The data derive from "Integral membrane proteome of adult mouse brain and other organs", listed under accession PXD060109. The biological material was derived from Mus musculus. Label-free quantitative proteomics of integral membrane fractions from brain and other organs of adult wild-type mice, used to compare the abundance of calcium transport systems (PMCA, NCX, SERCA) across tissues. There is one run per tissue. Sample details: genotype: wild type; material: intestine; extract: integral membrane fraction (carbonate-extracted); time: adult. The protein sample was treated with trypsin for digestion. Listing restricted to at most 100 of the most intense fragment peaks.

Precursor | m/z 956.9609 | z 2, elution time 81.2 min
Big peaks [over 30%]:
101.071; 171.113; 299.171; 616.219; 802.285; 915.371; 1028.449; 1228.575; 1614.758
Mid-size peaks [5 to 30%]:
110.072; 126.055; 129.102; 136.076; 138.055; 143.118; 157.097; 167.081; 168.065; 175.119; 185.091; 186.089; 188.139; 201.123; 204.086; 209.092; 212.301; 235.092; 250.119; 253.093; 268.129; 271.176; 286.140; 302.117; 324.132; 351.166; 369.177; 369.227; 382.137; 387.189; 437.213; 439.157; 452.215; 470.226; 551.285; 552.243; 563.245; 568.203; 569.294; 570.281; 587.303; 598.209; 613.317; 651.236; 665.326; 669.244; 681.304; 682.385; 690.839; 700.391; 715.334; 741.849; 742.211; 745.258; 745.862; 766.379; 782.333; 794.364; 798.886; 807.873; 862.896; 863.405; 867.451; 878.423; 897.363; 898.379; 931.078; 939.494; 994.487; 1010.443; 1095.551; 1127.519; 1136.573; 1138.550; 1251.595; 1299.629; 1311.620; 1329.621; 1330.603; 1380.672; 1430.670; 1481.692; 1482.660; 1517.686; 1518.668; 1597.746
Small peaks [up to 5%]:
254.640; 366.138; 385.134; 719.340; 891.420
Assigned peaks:
  101.07 immonium Q
  110.07 immonium H
  143.12 a(2)
  157.10 int. PS-CO
  167.08 int. PS-H2O
  171.11 b(2)
  185.09 int. PS
  201.12 int. TV
  235.09 y(2)
  253.09 int. HD
  268.13 int. PST-H2O
  271.18 a(3)
  286.14 int. PST
  299.17 b(3)
  324.13 int. GEH
  382.14 int. EHD
  387.19 int. PSTT
  437.21 int. LGEH
  439.16 int. GEHD
  587.30 int. PSTTTV
  598.21 y(5)-H2O
  616.22 y(5)
  745.26 y(6)
  766.38 b(15)-H2O++
  798.89 y(15)-H2O++
  802.29 y(7)
  807.87 y(15)++
  862.90 y(16)-H2O++
  863.41 y(16)-NH3++
  867.45 b(9)-H2O
  891.42 y(17)-H2O++
  897.36 y(8)-H2O
  915.37 y(8)
  1010.44 y(9)-H2O
  1028.45 y(9)
  1127.52 y(10)
  1228.58 y(11)
  1311.62 y(12)-H2O
  1329.62 y(12)
  1430.67 y(13)
  1517.69 y(14)
  1614.76 y(15)
Rank 1: LGQPSTTTVILGEHDETD
Match probability: 99%
Also possible: none
Formula: C80H129N21O33; Theoretical neutral mass: 1911.9062 Da; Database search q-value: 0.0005; Protein match: Integrin beta-4 (Itgb4, A2A863); Location: 1094-1111; Residues whose order the peaks leave open: L1-G2, H14-E16, T17-D18